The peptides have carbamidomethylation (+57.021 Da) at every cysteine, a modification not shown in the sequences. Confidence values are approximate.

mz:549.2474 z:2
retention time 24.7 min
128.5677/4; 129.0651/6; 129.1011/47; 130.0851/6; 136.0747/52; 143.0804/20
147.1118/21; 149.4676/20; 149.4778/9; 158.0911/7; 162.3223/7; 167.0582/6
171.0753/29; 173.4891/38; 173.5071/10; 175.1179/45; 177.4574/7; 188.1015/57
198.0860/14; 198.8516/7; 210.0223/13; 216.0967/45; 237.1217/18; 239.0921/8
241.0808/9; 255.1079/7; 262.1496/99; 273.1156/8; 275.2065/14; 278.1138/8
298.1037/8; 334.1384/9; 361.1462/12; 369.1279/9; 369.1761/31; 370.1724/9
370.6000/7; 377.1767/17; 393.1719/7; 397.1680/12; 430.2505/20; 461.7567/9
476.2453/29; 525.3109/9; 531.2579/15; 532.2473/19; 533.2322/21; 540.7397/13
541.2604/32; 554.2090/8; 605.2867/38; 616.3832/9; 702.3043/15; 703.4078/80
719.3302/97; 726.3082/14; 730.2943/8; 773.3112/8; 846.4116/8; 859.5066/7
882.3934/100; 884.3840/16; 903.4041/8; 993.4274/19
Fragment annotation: y1 175.1179, y2 262.1496, y3 377.1767, y4 476.2453, y5 605.2867, y6 719.3302, y7 882.3934, b2 216.0967, y1-NH3 158.0911, y6-NH3 702.3043, b2-H2O 198.0860, b3-H2O 361.1462, a2 188.1015, YN internal 278.1138, imm. Y 136.0747
Best hit: NTYNEVDSR
Probability: 99%
Theoretical neutral mass: 1096.4785 Da
Mass error: +1.6 ppm
Cleavages seen: 7 of 8
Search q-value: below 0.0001
Source protein: WD repeat- and FYVE domain-containing protein 4 (Wdfy4, E9Q2M9)
Position in protein: 1298-1306
Protein's organism: Mus musculus
Neutral mass: 1096.480 Da
Residues whose order the peaks leave open: N1-T2

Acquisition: Taxon: Mus musculus. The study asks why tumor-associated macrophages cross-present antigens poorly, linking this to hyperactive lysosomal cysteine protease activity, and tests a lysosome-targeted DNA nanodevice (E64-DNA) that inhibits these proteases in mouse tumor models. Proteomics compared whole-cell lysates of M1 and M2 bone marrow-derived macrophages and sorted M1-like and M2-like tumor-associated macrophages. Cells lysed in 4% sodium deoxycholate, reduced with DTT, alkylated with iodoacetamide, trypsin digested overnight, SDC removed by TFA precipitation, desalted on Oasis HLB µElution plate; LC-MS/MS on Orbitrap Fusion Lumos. Digestion of the proteins employed trypsin. Data were collected with HCD fragmentation on Orbitrap Fusion Lumos.